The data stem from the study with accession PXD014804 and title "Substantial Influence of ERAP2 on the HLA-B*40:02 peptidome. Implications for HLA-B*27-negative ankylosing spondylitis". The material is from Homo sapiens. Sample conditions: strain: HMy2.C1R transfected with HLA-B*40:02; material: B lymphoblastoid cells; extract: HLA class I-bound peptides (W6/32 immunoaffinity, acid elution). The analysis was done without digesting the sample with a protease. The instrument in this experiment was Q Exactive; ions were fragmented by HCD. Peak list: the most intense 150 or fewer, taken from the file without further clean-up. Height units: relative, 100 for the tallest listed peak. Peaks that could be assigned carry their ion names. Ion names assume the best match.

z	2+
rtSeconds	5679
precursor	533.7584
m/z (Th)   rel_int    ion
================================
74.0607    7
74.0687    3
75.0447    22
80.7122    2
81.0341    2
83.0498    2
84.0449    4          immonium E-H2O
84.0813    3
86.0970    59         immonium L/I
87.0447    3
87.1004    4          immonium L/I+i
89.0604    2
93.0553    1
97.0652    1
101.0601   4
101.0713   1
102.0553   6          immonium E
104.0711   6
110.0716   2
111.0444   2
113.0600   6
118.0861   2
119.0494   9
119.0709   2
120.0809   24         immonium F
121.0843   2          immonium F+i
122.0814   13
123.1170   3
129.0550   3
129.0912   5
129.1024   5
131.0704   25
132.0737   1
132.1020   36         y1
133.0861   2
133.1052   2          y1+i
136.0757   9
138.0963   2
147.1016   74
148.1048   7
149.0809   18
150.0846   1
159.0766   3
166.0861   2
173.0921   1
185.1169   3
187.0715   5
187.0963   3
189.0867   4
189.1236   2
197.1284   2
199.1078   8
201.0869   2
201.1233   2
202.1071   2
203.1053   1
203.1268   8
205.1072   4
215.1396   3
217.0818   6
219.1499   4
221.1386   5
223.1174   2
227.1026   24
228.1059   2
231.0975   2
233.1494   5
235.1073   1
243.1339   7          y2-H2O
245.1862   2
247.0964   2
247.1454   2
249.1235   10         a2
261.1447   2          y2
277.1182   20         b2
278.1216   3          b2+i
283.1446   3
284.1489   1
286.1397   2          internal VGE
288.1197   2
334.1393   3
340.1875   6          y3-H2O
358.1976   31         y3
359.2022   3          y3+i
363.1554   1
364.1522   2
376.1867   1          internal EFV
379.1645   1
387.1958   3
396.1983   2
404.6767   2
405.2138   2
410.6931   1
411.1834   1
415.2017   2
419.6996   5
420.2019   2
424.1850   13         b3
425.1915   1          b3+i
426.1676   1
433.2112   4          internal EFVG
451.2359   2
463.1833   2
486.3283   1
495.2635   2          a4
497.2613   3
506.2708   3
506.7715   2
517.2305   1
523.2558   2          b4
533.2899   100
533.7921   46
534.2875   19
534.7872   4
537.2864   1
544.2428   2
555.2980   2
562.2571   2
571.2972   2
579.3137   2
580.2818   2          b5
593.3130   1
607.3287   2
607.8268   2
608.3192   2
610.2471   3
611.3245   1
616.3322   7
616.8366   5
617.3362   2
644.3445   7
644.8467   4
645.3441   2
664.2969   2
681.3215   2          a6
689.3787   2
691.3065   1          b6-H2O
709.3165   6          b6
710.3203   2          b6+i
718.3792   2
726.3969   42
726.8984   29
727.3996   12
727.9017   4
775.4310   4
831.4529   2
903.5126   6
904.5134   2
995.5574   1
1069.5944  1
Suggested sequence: FEFVGEPEL (confidence 99%)
Mods: none; Monoisotopic mass: 1065.5019 Da; Error: +0.3 ppm; From protein: Oxidized purine nucleoside triphosphate hydrolase (NUDT1, P36639); Position in protein: 72-80; Protein's organism: Homo sapiens; Precursor neutral mass: 1065.502 Da